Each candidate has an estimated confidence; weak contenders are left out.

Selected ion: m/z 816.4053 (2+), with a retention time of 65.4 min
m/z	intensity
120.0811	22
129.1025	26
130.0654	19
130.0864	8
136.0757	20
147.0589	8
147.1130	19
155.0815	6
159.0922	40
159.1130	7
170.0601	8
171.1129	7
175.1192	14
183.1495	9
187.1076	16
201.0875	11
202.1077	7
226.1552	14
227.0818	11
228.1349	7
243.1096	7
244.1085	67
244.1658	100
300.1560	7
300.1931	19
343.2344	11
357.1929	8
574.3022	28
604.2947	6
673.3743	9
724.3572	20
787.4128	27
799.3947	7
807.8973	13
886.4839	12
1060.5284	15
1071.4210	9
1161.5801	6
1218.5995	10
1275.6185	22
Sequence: WGLGGTC[+71.0371]VNVGC[+57.0215]IPK - probable, 90%
Formula: C71H114N20O20S2
Calculated mass: 1630.7960 Da
Mass error: +0.0 ppm
Intensity explained: 64%
Bond coverage: 11 of 14
Protein: Thioredoxin reductase (TrxR, D8LJA3)
Protein positions: 346-360
Protein's organism: Ectocarpus siliculosus
Residues the ladder does not order: W1-G2, G11-I13
Interpreted peaks: y(1)+ 147.1130, y(2)+ 244.1658, y(5)+ 574.3022, y(6)+ 673.3743, y(7)+ 787.4128, y(8)+ 886.4839, y(9)+ 1060.5284, y(10)+ 1161.5801, y(11)+ 1218.5995, y(12)+ 1275.6185, b(2)+ 244.1085, b(3)+ 357.1929, y(1)-H2O+ 129.1025, y(1)-NH3+ 130.0864, y(2)-H2O+ 226.1552, precursor-NH3++ 807.8973, internal GL 171.1129, internal GLG 228.1349, Imm-W 159.0922

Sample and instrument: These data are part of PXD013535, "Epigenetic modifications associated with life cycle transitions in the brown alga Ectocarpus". organism=Ectocarpus siliculosus. Recorded for this sample: strain: Ec32; material: histones from isolated nuclei; extract: acid-extracted histones, SDS-PAGE gel band, protease digest. Digestion protease: trypsin. How were the spectra acquired? On Q Exactive HF-X, using HCD.